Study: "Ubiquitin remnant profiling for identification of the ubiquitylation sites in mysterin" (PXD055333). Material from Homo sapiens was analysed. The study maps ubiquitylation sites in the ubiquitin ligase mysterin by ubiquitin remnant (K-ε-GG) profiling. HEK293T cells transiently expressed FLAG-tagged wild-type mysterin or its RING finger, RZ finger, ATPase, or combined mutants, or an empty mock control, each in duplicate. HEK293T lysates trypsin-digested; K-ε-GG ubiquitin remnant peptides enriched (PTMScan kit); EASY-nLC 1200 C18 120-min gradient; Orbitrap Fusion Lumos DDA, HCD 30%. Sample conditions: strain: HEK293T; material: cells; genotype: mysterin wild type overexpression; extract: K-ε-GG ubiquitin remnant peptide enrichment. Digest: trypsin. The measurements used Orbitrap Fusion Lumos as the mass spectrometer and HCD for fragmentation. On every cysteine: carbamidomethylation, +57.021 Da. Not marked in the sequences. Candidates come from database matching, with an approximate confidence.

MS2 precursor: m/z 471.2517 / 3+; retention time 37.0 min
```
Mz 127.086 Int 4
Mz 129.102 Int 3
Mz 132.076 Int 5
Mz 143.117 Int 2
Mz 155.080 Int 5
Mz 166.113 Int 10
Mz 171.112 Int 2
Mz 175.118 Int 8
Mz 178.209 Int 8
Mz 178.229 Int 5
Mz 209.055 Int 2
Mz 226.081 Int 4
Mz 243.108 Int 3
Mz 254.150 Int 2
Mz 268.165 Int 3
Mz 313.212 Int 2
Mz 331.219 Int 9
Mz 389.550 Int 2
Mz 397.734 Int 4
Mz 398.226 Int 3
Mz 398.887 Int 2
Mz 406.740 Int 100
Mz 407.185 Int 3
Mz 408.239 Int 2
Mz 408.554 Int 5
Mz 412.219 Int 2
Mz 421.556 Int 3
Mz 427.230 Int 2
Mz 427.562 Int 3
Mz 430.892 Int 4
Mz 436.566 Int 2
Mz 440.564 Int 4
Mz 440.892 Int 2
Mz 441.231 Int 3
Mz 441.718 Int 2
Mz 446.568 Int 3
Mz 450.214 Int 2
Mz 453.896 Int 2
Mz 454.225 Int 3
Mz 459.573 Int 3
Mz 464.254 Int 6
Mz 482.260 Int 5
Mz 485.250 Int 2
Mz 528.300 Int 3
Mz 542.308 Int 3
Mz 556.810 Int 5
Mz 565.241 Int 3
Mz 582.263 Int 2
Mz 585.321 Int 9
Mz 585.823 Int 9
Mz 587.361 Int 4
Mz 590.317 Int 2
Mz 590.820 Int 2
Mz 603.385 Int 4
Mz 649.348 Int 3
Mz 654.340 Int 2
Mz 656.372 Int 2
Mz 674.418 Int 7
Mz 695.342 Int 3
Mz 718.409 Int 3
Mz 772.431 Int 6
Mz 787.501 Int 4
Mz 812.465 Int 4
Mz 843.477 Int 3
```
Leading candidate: NDRDVRLAEPAR, likely
Matched peaks:
```
Mz 127.086 Int 4 n/a
Mz 129.102 Int 3 n/a
Mz 132.076 Int 5 n/a
Mz 143.117 Int 2 n/a
Mz 155.080 Int 5 n/a
Mz 166.113 Int 10 n/a
Mz 171.112 Int 2 n/a
Mz 175.118 Int 8 y1
Mz 178.209 Int 8 n/a
Mz 178.229 Int 5 n/a
Mz 209.055 Int 2 n/a
Mz 226.081 Int 4 n/a
Mz 243.108 Int 3 n/a
Mz 254.150 Int 2 n/a
Mz 268.165 Int 3 n/a
Mz 313.212 Int 2 n/a
Mz 331.219 Int 9 n/a
Mz 389.550 Int 2 n/a
Mz 397.734 Int 4 y7-H2O(2+)
Mz 398.226 Int 3 y7-NH3(2+)
Mz 398.887 Int 2 n/a
Mz 406.740 Int 100 y7(2+)
Mz 407.185 Int 3 n/a
Mz 408.239 Int 2 n/a
Mz 408.554 Int 5 n/a
Mz 412.219 Int 2 n/a
Mz 421.556 Int 3 n/a
Mz 427.230 Int 2 n/a
Mz 427.562 Int 3 n/a
Mz 430.892 Int 4 n/a
Mz 436.566 Int 2 n/a
Mz 440.564 Int 4 n/a
Mz 440.892 Int 2 n/a
Mz 441.231 Int 3 n/a
Mz 441.718 Int 2 n/a
Mz 446.568 Int 3 n/a
Mz 450.214 Int 2 n/a
Mz 453.896 Int 2 n/a
Mz 454.225 Int 3 n/a
Mz 459.573 Int 3 n/a
Mz 464.254 Int 6 n/a
Mz 482.260 Int 5 n/a
Mz 485.250 Int 2 n/a
Mz 528.300 Int 3 n/a
Mz 542.308 Int 3 n/a
Mz 556.810 Int 5 n/a
Mz 565.241 Int 3 n/a
Mz 582.263 Int 2 b5-H2O
Mz 585.321 Int 9 n/a
Mz 585.823 Int 9 n/a
Mz 587.361 Int 4 n/a
Mz 590.317 Int 2 n/a
Mz 590.820 Int 2 n/a
Mz 603.385 Int 4 n/a
Mz 649.348 Int 3 y11(2+)
Mz 654.340 Int 2 n/a
Mz 656.372 Int 2 y6
Mz 674.418 Int 7 n/a
Mz 695.342 Int 3 n/a
Mz 718.409 Int 3 n/a
Mz 772.431 Int 6 n/a
Mz 787.501 Int 4 n/a
Mz 812.465 Int 4 y7
Mz 843.477 Int 3 n/a
```